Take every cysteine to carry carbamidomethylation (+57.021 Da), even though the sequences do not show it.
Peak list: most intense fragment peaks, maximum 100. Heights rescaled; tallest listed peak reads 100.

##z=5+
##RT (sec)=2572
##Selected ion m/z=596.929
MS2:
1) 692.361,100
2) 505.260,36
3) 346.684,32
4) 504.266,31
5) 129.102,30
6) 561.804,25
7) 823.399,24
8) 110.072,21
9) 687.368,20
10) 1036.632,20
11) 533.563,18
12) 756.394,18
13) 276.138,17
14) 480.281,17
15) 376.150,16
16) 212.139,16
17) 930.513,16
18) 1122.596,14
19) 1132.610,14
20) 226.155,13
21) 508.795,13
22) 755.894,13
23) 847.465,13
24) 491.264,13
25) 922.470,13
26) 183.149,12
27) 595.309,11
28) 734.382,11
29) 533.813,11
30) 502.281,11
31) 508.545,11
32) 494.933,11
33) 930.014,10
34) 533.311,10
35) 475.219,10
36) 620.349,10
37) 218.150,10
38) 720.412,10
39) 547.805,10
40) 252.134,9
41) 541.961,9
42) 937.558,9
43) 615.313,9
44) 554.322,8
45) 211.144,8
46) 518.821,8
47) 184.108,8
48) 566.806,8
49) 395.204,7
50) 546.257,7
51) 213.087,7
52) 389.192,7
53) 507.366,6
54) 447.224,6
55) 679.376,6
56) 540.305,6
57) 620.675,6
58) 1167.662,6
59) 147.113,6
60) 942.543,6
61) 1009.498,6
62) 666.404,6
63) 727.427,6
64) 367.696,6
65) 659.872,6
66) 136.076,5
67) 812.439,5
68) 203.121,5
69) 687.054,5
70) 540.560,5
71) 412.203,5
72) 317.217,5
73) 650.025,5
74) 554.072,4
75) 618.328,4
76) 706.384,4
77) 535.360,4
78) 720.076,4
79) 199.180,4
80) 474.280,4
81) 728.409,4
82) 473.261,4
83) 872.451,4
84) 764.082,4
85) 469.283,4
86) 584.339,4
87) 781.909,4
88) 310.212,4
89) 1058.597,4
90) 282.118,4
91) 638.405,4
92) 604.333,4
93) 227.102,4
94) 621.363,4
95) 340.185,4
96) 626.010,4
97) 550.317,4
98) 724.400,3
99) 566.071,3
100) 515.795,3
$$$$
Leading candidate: M(ox)KPELLSGHIPPGHIPKPIVMPDYVAK
Match confidence: very strong
Other possibilities: n/a
PTMs: oxidation on M1
Elemental formula: C138H222N34O35S2
Calculated monoisotopic mass: 2979.6078 Da
Protein: MARVEL domain-containing protein 2 (MARVELD2, Q8N4S9)
Location: 419-445
Order taken from the database: M1-K2, P3-L5, S7-G8, P11-G13, P16-K17, P18-I19
Annotated peaks: imm. H at 110.072, y1-H2O+ at 129.102, imm. Y at 136.076, y1+ at 147.113, internal IP-CO at 183.149, internal IP at 211.144, b2-CH4SO+ at 212.139, internal PD at 213.087, y2+ at 218.150, internal KP at 226.155, internal PE at 227.102, internal PPG at 252.134, b2+ at 276.138, internal SGH at 282.118, internal PIV at 310.212, y3+ at 317.217, internal PEL at 340.185, y6++ at 346.684, internal PDY at 376.150, internal PPGH at 389.192, internal LSGH at 395.204, y7++ at 412.203, internal PDYV at 475.219, y4+ at 480.281, b14+++ at 504.266, b9++ at 505.260, internal PKPIV at 535.360, internal PELLS at 540.305, b15+++ at 541.961, internal PDYVA at 546.257, b10++ at 561.804, y10++ at 566.806, y5+ at 595.309, b5+ at 615.313, y17+++ at 620.349, internal PKPIVM at 666.404, y12++ at 679.376, b19+++ at 687.054, b13++ at 687.368, y6+ at 692.361, b20+++ at 720.076, b20+++ M+1 at 720.412, b6+ at 728.409, b14++ at 755.894, b14++ M+1 at 756.394, b15++ at 812.439, y7+ at 823.399, b8+ at 872.451, y8+ at 922.470, y17++ at 930.014, y17++ M+1 at 930.513, b10-CH4SO+ at 1058.597, b10+ at 1122.596, y10+ at 1132.610

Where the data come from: The sample derives from Homo sapiens. Cleaved with trypsin. Frag. method: HCD.